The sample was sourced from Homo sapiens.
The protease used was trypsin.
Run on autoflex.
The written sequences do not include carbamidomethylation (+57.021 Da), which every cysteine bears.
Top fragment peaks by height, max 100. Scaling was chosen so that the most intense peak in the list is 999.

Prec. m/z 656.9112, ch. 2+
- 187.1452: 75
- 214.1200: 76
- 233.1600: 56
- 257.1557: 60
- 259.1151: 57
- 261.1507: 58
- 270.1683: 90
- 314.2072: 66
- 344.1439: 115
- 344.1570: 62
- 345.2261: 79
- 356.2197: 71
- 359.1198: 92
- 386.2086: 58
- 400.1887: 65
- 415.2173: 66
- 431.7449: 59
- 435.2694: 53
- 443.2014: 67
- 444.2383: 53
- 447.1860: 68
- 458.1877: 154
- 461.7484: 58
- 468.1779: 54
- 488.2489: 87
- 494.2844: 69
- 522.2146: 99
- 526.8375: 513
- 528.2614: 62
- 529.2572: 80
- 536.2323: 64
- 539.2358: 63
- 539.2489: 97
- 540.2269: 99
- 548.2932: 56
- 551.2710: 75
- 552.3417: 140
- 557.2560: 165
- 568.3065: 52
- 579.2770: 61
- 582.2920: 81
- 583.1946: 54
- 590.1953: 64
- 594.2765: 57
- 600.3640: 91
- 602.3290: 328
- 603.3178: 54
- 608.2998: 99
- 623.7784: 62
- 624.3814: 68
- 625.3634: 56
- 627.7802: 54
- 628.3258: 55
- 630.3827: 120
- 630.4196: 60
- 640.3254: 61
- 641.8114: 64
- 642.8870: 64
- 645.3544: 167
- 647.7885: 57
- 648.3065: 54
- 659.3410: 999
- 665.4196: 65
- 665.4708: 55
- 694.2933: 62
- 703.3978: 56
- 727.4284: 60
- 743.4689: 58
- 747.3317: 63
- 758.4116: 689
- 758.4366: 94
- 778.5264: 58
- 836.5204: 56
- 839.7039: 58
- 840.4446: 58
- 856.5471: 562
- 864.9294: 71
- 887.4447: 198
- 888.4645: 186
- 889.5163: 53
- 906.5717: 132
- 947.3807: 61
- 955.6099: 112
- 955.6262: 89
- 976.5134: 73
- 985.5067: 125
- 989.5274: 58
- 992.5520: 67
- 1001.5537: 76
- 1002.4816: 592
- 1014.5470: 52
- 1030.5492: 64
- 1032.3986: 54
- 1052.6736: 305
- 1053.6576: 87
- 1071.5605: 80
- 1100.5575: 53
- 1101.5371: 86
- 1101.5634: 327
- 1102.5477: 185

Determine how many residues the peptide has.
The peptide is 11 residues long.

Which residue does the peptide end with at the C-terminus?
The residue is lysine (K).

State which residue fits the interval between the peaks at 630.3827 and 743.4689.
The gap comes to 113.0862. The residue that fits is leucine or isoleucine (L/I), residue mass 113.0841.

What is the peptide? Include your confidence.
IFPVLIEILQK
ID confidence: 99%

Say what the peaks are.
| m/z | ion |
|---|---|
| 526.8375 | y9(2+) |
| 600.3640 | y10(2+) |
| 630.3827 | y5 |
| 743.4689 | y6 |
| 856.5471 | y7 |
| 955.6262 | y8 |
| 1052.6736 | y9 |

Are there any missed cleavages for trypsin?
The peptide contains none.